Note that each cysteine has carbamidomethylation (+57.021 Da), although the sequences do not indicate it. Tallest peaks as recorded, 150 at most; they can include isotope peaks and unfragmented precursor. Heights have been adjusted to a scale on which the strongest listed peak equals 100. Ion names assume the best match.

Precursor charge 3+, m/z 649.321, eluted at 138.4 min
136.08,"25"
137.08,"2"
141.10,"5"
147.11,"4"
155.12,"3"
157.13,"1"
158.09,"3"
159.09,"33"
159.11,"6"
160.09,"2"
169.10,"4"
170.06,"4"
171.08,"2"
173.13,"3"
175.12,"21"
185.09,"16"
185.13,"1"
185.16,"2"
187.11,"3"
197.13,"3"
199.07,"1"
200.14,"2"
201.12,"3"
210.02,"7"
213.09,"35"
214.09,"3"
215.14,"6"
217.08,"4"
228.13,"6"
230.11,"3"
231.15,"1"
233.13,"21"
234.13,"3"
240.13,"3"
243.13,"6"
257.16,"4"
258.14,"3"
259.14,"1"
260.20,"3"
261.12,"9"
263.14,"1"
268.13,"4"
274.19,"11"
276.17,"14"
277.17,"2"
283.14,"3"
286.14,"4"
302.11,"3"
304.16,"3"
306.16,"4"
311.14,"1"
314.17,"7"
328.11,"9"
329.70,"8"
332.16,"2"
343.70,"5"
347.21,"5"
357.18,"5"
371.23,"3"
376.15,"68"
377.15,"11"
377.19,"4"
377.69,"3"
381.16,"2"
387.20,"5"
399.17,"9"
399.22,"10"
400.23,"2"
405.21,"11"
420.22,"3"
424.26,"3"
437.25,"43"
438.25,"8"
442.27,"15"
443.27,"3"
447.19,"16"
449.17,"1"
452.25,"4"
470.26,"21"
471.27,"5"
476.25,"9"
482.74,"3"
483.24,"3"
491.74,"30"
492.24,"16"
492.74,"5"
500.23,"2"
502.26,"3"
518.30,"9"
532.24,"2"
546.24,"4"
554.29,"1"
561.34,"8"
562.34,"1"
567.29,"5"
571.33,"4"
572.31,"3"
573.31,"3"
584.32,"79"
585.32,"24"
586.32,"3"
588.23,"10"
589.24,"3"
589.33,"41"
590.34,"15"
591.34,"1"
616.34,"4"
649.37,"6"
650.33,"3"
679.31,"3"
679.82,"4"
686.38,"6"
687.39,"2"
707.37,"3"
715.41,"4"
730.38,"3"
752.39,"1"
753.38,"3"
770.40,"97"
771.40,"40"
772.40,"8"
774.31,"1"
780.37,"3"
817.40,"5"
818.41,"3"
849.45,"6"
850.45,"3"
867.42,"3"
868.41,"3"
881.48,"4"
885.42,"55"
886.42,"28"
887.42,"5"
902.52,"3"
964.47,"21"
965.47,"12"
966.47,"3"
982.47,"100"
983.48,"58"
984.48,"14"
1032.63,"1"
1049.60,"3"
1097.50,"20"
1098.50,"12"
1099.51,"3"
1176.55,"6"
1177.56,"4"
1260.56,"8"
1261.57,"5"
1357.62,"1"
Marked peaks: 136.08 [imm Y], 137.08 [imm Y 13C], 141.10 [internal AP-CO], 157.13 [internal LA-CO], 158.09 [y1-NH3], 159.09 [imm W], 160.09 [imm W 13C], 169.10 [internal AP], 175.12 [y1], 185.09 [internal DP-CO], 185.13 [internal LA], 213.09 [internal DP], 214.09 [internal DP 13C], 215.14 [internal EL-CO], 233.13 [internal PY-CO], 234.13 [internal PY-CO 13C], 240.13 [internal KE-H2O], 243.13 [internal EL], 257.16 [y2-NH3], 258.14 [internal KE], 259.14 [b2-NH3], 261.12 [internal PY], 263.14 [internal YV], 274.19 [y2], 276.17 [b2], 277.17 [b2 13C], 283.14 [internal FY-CO], 302.11 [internal DW], 311.14 [internal FY], 314.17 [internal ELA], 328.11 [internal DPD], 332.16 [internal APY], 343.70 [b6^2], 371.23 [internal KEL], 376.15 [internal PYD], 377.15 [internal PYD 13C], 377.19 [y5-NH3^2], 377.69 [y5-NH3^2 13C], 387.20 [b3-H2O], 399.17 [internal PDW], 405.21 [b3], 420.22 [y3-NH3], 437.25 [y3], 438.25 [y3 13C], 442.27 [internal KELA], 443.27 [internal KELA 13C], 447.19 [internal APYD], 482.74 [b8^2], 483.24 [b8^2 13C], 491.74 [y7^2], 492.24 [y7^2 13C], 492.74 [y7^2 13C2], 518.30 [b4], 561.34 [a5], 562.34 [a5 13C], 567.29 [y4-NH3], 571.33 [b5-H2O], 572.31 [b5-NH3], 584.32 [y4], 585.32 [y4 13C], 586.32 [y4 13C2], 588.23 [internal PYDPD], 589.33 [b5], 590.34 [b5 13C], 591.34 [b5 13C2], 679.31 [y10^2], 679.82 [y10^2 13C], 686.38 [b6], 687.39 [b6 13C], 753.38 [y5-NH3], 770.40 [y5], 771.40 [y5 13C], 772.40 [y5 13C2], 774.31 [internal PYDPDW], 849.45 [b7], 850.45 [b7 13C], 867.42 [y6-H2O], 885.42 [y6], 886.42 [y6 13C], 887.42 [y6 13C2], 964.47 [b8], 965.47 [b8 13C], 966.47 [b8 13C2], 982.47 [y7], 983.48 [y7 13C], 984.48 [y7 13C2], 1097.50 [y8], 1098.50 [y8 13C], 1099.51 [y8 13C2], 1176.55 [b10], 1177.56 [b10 13C], 1260.56 [y9], 1261.57 [y9 13C], 1357.62 [y10]
Proposed peptide: FKELAPYDPDWFYVR - very high, 99%
Mods: none | Elemental formula: C96H128N20O24 | Calculated mass: 1944.9410 Da | Matched intensity: 85% | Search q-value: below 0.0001 | Protein match: Small ribosomal subunit protein eS19A (RpS19a, P39018) | Residues: 42-56 | Precursor neutral mass: 1944.941 Da

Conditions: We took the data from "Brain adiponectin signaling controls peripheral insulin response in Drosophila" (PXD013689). The sample was taken from Drosophila melanogaster. Anti-Myc µMACS immunoprecipitation from whole larval lysate, SDS elution, trypsin digestion, nanoLC-MS/MS on EASY-nLC 1000 with Q Exactive Plus; Mascot/Proline identification, spectral-count quantification with an edgeR negative-binomial test. Sample conditions: material: whole larvae lysate; extract: anti-Myc immunoprecipitation. Digestion of the proteins employed trypsin.